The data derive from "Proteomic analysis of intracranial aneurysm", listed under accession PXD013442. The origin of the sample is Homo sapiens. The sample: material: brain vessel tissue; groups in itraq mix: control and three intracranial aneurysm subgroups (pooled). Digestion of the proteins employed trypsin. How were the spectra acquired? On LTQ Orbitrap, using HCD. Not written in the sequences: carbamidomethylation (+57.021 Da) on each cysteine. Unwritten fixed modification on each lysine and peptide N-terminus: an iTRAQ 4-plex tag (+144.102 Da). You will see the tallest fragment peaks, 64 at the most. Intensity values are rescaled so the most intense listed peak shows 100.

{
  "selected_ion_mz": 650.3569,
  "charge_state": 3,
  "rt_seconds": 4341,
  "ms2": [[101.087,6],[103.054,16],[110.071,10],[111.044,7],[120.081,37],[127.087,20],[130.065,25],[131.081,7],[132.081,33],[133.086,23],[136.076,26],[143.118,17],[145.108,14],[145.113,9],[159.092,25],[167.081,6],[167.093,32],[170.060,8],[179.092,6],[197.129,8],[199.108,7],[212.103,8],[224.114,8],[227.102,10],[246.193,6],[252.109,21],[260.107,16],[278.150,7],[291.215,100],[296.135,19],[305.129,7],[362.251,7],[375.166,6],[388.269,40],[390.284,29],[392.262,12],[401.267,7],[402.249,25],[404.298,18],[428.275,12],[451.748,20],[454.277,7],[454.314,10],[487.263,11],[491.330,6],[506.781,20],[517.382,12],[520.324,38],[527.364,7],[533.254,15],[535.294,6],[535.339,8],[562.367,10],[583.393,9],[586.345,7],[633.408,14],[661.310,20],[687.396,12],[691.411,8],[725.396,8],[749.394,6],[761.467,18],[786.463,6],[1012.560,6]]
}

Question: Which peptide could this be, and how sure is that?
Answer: NLDYVATSIHEAVTK
Match probability: 0.99
Lower-ranked matches: n/a

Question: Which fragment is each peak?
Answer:
* 110.07 = imm H
* 136.08 = imm Y
* 145.11 = cleaved tag
* 291.22 = y1
* 392.26 = y2
* 487.26 = b3
* 491.33 = y3
* 562.37 = y4
* 691.41 = y5
* 749.39 = b5

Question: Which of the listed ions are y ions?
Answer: y1, y2, y3, y4 and y5.

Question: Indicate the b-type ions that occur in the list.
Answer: b3 and b5.

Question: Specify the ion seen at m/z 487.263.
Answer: Peak at m/z 487.263, assigned b3: the first 3 residues (NLD), charge 1+.